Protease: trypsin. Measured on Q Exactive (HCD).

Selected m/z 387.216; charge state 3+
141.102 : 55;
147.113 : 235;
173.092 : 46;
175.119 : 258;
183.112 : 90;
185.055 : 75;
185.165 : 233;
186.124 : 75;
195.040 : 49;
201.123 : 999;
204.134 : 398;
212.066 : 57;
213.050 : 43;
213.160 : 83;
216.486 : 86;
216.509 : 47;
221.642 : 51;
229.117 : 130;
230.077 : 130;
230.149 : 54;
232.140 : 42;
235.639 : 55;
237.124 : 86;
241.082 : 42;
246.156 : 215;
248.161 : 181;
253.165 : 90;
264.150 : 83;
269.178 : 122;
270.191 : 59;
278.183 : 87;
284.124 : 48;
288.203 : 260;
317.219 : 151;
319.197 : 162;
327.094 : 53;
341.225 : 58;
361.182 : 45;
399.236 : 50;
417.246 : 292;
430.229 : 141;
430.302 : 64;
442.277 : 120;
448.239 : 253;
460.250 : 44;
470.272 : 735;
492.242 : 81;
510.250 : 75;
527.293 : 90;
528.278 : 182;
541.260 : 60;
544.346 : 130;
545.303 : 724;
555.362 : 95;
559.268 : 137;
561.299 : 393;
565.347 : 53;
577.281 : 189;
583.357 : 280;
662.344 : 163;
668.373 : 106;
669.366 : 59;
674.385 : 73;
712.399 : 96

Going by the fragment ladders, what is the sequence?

The precursor appears at m/z 387.216 with charge 3+; its neutral mass is 1158.626 Da.

y ladder, read from the C-terminal end, beginning with water plus a proton (19.018):
y1 147.113: +128.095 = K
y2 248.161: +101.048 = T
y3 319.197: +71.036 = A
y4 448.239: +129.042 = E
y5 577.281: +129.042 = E
Last y -> MH+ (whole peptide): 582.35 = a gap, not read here

b series | from N-terminus | start H+ (1.007):
b2 270.191: +269.184 = a mass that would fit L/I + R
b3 341.225: +71.034 = A
b4 470.272: +129.047 = E
b5 583.357: +113.085 = L/I
b6 712.399: +129.042 = E

Combined: [gap 269.184]AELEEATK. These steps give only the mass of each gap. Any L could be I.

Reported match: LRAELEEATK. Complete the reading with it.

269.184 = LR (calculated 269.185)
The peptide's calculated mass is 1158.624 Da.

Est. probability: 0.99
Marked peaks: 147.113 = y1, 248.161 = y2, 319.197 = y3, 448.239 = y4, 577.281 = y5, 270.191 = b2, 341.225 = b3, 470.272 = b4, 235.639 = b4^2, 583.357 = b5, 712.399 = b6, 230.149 = y2-H2O, 430.229 = y4-H2O, 559.268 = y5-H2O, 253.165 = b2-NH3, 565.347 = b5-H2O, 442.277 = a4, 555.362 = a5